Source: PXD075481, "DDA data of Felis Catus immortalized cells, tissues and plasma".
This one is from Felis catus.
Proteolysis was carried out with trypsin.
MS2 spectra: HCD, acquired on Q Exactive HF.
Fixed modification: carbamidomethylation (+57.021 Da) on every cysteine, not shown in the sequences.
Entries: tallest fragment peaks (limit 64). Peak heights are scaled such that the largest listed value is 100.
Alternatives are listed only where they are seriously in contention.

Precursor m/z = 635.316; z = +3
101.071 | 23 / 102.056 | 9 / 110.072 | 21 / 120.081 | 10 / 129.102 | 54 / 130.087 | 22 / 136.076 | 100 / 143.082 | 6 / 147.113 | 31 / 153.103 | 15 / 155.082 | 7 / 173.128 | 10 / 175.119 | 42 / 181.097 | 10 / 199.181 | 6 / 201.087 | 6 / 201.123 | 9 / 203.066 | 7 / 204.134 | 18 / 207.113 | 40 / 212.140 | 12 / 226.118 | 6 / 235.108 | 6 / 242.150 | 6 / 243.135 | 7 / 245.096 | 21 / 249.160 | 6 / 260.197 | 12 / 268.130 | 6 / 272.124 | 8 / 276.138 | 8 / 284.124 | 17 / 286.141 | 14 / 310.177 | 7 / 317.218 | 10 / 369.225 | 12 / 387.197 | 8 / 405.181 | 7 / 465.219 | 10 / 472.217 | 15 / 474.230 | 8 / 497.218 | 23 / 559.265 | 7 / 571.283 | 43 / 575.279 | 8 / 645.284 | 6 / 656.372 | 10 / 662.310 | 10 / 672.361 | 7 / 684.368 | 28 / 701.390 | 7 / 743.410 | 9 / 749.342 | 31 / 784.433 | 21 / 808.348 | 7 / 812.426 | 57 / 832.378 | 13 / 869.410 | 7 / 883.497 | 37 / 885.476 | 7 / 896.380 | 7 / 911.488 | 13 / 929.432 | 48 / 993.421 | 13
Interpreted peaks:
mz,ion
175.119,y1
387.197,y3
474.230,y4
575.279,y5
662.310,y6
749.342,y7
896.380,y8
993.421,y9
497.218,y9++
472.217,b4
571.283,b5
286.141,b5++
684.368,b6
812.426,b7
911.488,b8
645.284,y6-NH3
832.378,y8-CH4SO
929.432,y9-CH4SO
465.219,y9-CH4SO++
656.372,a6
784.433,a7
883.497,a8
101.071,imm(Q)
102.056,imm(E)
Plausible peptides:
#1 RGEEVLQVPM[Oxidation]SSTSPDR 99%
Elemental formula: C77H130N24O30S
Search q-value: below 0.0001
Protein's organism: Felis catus